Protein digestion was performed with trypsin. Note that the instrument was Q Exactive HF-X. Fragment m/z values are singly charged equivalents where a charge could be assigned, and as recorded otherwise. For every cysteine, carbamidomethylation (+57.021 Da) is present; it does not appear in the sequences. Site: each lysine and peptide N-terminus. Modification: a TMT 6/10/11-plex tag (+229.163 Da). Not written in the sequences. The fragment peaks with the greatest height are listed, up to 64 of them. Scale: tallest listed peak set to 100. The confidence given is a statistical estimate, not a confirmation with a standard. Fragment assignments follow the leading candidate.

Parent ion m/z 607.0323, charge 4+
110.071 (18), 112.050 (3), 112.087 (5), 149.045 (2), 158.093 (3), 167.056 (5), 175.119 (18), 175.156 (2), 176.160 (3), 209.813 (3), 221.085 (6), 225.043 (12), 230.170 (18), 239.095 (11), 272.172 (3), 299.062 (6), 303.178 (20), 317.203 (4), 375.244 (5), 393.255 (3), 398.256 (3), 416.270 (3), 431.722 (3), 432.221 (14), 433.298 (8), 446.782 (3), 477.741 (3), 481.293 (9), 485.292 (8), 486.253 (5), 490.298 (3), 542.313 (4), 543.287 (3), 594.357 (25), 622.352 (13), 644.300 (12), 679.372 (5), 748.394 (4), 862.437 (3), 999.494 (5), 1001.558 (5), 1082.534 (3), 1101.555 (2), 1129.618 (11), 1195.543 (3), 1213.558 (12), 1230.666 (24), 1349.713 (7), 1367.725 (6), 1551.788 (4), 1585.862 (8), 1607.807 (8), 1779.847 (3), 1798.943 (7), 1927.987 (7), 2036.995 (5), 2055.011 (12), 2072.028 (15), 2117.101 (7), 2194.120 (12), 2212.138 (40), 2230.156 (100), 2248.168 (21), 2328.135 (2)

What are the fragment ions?
175.119  y1 +R
303.178  y2 +Q
432.221  y3 +E
644.300  y5 +PD
1001.558  y6 +K
1129.618  y7 +Q
1230.666  y8 +T
1367.725  y9 +H
317.203  b1 +S
416.270  b2 +V
158.093  y1-NH3
1349.713  y9-H2O
1607.807  y12-H3PO4
398.256  b2-H2O
485.292  b3-H3PO4
622.352  b4-H3PO4
679.372  b5-H3PO4
110.071  H immonium
112.087  R-NH3 immonium
230.170  cleaved tag

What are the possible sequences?
SVS(ph)HGS(ph)NHTQKPDEQR
Match confidence: 0.98

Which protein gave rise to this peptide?
Protein PRRC2C (PRRC2C, Q9Y520), residues 924 to 939.

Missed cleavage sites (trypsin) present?
Zero missed sites.

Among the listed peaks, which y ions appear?
y1, y2, y3, y5, y6, y7, y8 and y9.

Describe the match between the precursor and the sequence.
m/z (calc) = 607.0320; error = +0.4 ppm.